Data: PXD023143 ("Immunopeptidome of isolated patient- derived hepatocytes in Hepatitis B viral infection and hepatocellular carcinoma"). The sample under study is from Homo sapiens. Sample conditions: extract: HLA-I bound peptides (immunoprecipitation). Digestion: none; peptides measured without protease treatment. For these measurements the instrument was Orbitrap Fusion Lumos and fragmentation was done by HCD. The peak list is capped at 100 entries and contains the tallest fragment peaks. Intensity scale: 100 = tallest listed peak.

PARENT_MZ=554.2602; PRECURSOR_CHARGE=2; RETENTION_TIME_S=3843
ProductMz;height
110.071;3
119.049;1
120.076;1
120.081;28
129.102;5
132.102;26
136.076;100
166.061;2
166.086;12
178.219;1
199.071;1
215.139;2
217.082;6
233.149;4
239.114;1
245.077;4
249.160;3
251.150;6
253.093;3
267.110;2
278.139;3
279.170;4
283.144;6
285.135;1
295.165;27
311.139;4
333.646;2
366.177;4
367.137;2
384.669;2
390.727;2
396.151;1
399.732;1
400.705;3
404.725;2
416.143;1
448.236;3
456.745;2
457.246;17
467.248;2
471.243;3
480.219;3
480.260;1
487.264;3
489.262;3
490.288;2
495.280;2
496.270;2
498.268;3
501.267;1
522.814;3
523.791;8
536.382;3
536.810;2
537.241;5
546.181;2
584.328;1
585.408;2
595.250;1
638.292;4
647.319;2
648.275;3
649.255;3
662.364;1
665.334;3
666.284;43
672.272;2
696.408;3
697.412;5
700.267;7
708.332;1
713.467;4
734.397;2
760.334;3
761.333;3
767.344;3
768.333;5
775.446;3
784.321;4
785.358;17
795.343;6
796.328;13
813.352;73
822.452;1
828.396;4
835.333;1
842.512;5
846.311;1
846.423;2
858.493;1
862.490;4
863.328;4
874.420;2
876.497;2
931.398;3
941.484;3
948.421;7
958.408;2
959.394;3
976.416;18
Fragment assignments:
Imm-Y	136.076
b7	813.352
b6	666.284
Imm-F	120.081
y2	295.165
y1	132.102
b8	976.416
a7	785.358
b7-NH3	796.328
a8	948.421
b2	251.150
internal FY-CO	283.144
b7-H2O	795.343
b5	537.241
b3	366.177
internal FY	311.139
a6	638.292
b8-NH3	959.394
Imm-H	110.071
internal HD	253.093
b6-NH3	649.255
b4	480.219
b6-H2O	648.275
b6^2	333.646
b8-H2O	958.408
internal HDN	367.137
internal DNGE	416.143
Proposed sequence: IHDNGEFYL - 0.99
Modifications: none; Formula: C51H70N12O16; Calculated monoisotopic mass: 1106.5033 Da; Matched intensity: 65%; Protein: Triple functional domain protein (TRIO, O75962); Precursor neutral mass: 1106.506 Da